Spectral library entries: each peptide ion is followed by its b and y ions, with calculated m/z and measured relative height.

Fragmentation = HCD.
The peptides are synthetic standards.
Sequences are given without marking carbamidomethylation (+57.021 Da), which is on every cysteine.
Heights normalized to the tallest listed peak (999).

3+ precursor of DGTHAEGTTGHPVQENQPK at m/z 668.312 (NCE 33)
147.113 67 y1
173.056 19 b2
244.166 687 y2
274.103 23 b3
372.224 31 y3
411.162 247 b4
421.722 14 y7 2+
464.194 34 b10 2+
470.248 638 y8 2+
482.199 255 b5
486.267 114 y4
532.723 335 b11 2+
538.778 71 y9 2+
567.289 19 y10 2+
581.250 42 b12 2+
611.242 137 b6
615.310 115 y5
617.812 52 y11 2+
630.784 88 b13 2+
694.813 50 b14 2+
696.847 148 y13 2+
743.368 366 y6
759.334 88 b15 2+
761.368 207 y14 2+
769.311 60 b8
796.887 350 y15 2+
816.356 135 b16 2+
842.437 185 y7
865.416 69 y16 2+
870.359 35 b9
880.385 98 b17 2+
927.380 264 b10
939.489 999 y8
1064.439 189 b11
1076.548 20 y9

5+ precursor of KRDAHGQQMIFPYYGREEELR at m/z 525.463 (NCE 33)
175.119 327 y1
288.203 273 y2
304.667 14 b5 2+
307.827 38 b8 3+
333.178 11 b6 2+
351.507 10 b9 3+
389.201 11 b10 3+
397.207 98 b7 2+
400.230 14 b3
416.220 12 y6 2+
417.246 40 y3
437.882 173 y10 3+
438.224 116 b11 3+
444.730 59 y7 2+
461.236 705 b8 2+
526.262 746 y8 2+
526.756 742 b9 2+
546.288 33 y4
583.298 358 b10 2+
607.794 284 y9 2+
656.320 999 y10 2+
656.833 744 b11 2+
665.348 30 b6
675.331 39 y5
693.339 24 b17 3+
729.854 155 y11 2+
786.396 23 y12 2+
786.891 23 b13 2+
793.406 16 b7
888.453 13 y7

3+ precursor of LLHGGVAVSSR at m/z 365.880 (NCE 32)
175.095 10 y3 2+
175.119 196 y1
224.629 15 y4 2+
227.175 3 b2
239.642 2 b5 2+
262.151 116 y2
349.183 999 y3
364.234 112 b3
421.256 21 b4
435.233 12 y9 2+
448.251 321 y4
461.261 2 b10 2+
478.277 135 b5
519.289 115 y5
577.346 167 b6
648.383 124 b7
675.378 5 y7
732.400 24 y8
747.451 2 b8

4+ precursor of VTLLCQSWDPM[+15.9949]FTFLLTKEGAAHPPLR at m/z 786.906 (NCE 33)
175.119 538 y1
201.123 610 b2
241.658 72 y4 2+
288.203 68 y2
314.207 56 b3
385.256 102 y3
427.292 122 b4
474.257 69 y9 2+
482.309 999 y4
538.304 130 y10 2+
588.828 137 y11 2+
619.367 225 y5
645.370 213 y12 2+
681.368 287 y18 3+
690.405 187 y6
701.912 132 y13 2+
715.381 107 b6
761.442 76 y7
775.446 190 y14 2+
818.463 488 y8
825.970 193 y15 2+
899.504 214 y16 2+
947.506 479 y9
973.022 97 y17 2+
1021.548 319 y18 2+
1075.601 155 y10
1176.648 264 y11
1192.587 74 b20 2+
1215.617 92 y21 2+
1289.732 134 y12
1549.885 73 y14

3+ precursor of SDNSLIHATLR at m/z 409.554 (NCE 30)
175.119 157 y1
203.066 237 b2
288.203 30 y2
299.177 619 y5 2+
317.109 76 b3
355.719 236 y6 2+
384.188 6 b7 2+
389.251 159 y3
404.141 6 b4
412.261 89 y7 2+
455.777 179 y8 2+
460.288 582 y4
512.799 129 y9 2+
570.312 98 y10 2+
597.347 999 y5
710.431 485 y6
823.515 100 y7
910.547 51 y8

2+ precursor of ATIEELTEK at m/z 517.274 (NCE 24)
147.113 39 y1
173.092 407 b2
276.155 36 y2
286.176 26 b3
377.203 100 y3
415.219 48 b4
431.232 659 y7 2+
481.756 158 y8 2+
490.287 79 y4
544.261 25 b5
619.330 297 y5
657.345 23 b6
748.372 960 y6
758.393 9 b7
861.456 999 y7
962.504 61 y8

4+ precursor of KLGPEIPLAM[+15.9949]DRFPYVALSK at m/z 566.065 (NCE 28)
147.113 27 y1
234.145 53 y2
242.186 17 b2
263.155 19 b5 2+
299.208 7 b3
347.229 20 y3
368.224 47 b7 2+
389.229 14 y7 2+
396.261 9 b4
418.266 33 y4
471.911 16 y12 3+
525.303 556 b5
541.957 999 y14 3+
579.652 9 y15 3+
598.327 36 y10 2+
638.387 484 b6
669.366 13 b12 2+
671.845 80 y11 2+
707.363 311 y12 2+
742.900 41 b13 2+
763.905 199 y13 2+
777.451 12 y7
812.432 789 y14 2+
848.524 24 b8
868.974 11 y15 2+
872.958 21 b15 2+

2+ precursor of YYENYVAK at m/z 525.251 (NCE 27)
147.113 75 y1
218.150 165 y2
317.218 86 y3
327.134 301 b2
362.187 2 y6 2+
443.719 83 y7 2+
456.177 30 b3
480.282 54 y4
570.219 27 b4
594.325 183 y5
723.367 999 y6
733.283 15 b5
832.351 6 b6
886.430 451 y7
903.388 3 b7

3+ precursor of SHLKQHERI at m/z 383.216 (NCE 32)
225.098 999 b2
277.656 220 y4 2+
288.203 186 y2
338.182 232 b3
405.733 570 y6 2+
417.246 366 y3
462.275 272 y7 2+
554.305 839 y4
682.363 595 y5
810.458 170 y6

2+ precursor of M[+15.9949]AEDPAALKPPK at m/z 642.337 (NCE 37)
147.113 62 y1
219.080 287 b2
244.166 270 y2
341.218 999 y3
348.122 158 b3
411.266 68 y8 2+
463.149 117 b4
468.779 8 y9 2+
469.313 97 y4
582.397 24 y5
631.239 15 b6
653.434 43 y6
702.276 39 b7
724.472 37 y7
815.360 24 b8
821.524 178 y8
936.551 57 y9
1065.594 43 y10
1136.631 14 y11

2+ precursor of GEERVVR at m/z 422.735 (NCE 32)
175.119 999 y1
187.071 189 b2
265.182 209 y4 2+
274.187 166 y2
329.703 815 y5 2+
373.256 196 y3
571.283 123 b5
670.352 201 b6

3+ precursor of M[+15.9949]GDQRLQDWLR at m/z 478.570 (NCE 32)
175.119 518 y1
205.064 51 b2
288.203 271 y2
320.091 34 b3
474.282 428 y3
493.780 99 y7 2+
557.809 999 y8 2+
589.309 262 y4
615.323 150 y9 2+
643.834 498 y10 2+
717.368 86 y5

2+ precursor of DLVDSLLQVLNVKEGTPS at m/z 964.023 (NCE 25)
203.103 999 y2
229.118 74 b2
304.150 46 y3
328.187 51 b3
361.172 7 y4
443.214 37 b4
490.214 21 y5
530.246 54 b5
618.309 275 y6
642.862 2 y12 2+
643.330 126 b6
717.378 79 y7
756.414 140 b7
783.940 6 b14 2+
812.451 10 b15 2+
831.421 198 y8
849.967 2 y16 2+
862.975 25 b16 2+
884.472 92 b8
911.501 4 b17 2+
944.505 192 y9
983.541 174 b9
1043.573 100 y10
1096.625 55 b10
1171.632 97 y11
1210.668 19 b11
1284.716 78 y12
1309.736 137 b12
1397.800 21 y13
1437.831 1 b13
1484.832 10 y14
1566.874 14 b14
1599.859 13 y15
1623.895 12 b15
1724.943 97 b16

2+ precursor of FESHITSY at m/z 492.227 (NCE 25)
182.081 999 y1
269.113 634 y2
277.118 207 b2
307.650 23 b5 2+
358.174 66 b6 2+
370.161 75 y3
401.690 87 b7 2+
501.209 168 b4
614.293 290 b5
620.304 41 y5
707.336 404 y6
715.341 422 b6
802.373 398 b7
836.378 205 y7